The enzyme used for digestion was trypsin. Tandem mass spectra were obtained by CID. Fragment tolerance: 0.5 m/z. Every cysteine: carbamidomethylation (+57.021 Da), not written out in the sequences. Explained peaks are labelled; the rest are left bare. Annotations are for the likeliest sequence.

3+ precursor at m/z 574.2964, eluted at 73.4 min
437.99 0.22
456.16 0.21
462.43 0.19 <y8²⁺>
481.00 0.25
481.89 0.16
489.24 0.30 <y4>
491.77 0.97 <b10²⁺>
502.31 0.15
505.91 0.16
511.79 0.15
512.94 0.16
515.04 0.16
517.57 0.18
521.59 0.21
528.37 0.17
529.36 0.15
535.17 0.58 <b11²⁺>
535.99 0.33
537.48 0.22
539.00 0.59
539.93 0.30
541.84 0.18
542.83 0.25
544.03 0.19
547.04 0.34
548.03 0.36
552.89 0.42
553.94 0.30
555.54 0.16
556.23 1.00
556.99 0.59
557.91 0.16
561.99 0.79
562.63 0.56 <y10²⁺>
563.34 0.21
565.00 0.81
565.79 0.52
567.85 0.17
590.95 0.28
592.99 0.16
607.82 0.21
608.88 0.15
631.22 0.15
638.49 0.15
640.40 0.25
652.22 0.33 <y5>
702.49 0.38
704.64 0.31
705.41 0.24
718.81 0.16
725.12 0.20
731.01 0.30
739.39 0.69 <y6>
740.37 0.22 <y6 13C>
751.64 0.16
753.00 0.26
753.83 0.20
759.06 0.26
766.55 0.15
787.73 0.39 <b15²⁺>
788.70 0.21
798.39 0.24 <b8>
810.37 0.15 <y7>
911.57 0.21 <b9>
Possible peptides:
  NAIIN[Deamidated]AAELASYDQVK	0.40
  N[Deamidated]AIINAAELASYDQVK	0.35